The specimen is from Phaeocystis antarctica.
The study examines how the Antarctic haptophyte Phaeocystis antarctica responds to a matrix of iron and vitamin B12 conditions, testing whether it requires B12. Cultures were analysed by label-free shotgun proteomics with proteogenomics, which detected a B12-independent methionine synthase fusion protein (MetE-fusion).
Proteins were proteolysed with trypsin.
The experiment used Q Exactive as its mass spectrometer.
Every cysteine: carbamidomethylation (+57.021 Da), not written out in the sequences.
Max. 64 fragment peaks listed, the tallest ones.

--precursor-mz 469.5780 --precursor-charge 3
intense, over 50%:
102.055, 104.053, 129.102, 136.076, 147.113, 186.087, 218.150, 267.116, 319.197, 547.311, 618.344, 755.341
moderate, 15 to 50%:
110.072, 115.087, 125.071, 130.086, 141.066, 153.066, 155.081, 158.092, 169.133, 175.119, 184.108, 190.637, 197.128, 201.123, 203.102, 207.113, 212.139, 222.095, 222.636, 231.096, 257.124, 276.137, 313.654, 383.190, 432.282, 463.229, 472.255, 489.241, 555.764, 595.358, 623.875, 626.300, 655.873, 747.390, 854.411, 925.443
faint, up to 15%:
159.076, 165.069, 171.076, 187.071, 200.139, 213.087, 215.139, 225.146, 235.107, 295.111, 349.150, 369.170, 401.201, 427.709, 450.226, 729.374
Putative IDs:
* M(+15.99)KPVSTEADLTAK (firm)
PTMs: oxidation on M1
Mass error: -0.1 ppm
Share of listed intensity explained: 39%
Cleavages seen: 9 of 12
Protein's organism: Phaeocystis antarctica
Precursor neutral mass: 1405.712 Da
Peak labels: imm(E) 102.055, imm(M) 104.053, y1-H2O 129.102, y1-NH3 130.086, y1 147.113, y2-H2O 200.139, y2-NH3 201.123, b2-CH4SO 212.139, y2 218.150, b2 276.137, y3 319.197, int. ADLT 401.201, y4 432.282, b4 472.255, y5 547.311, y6 618.344, y7-H2O 729.374, y7 747.390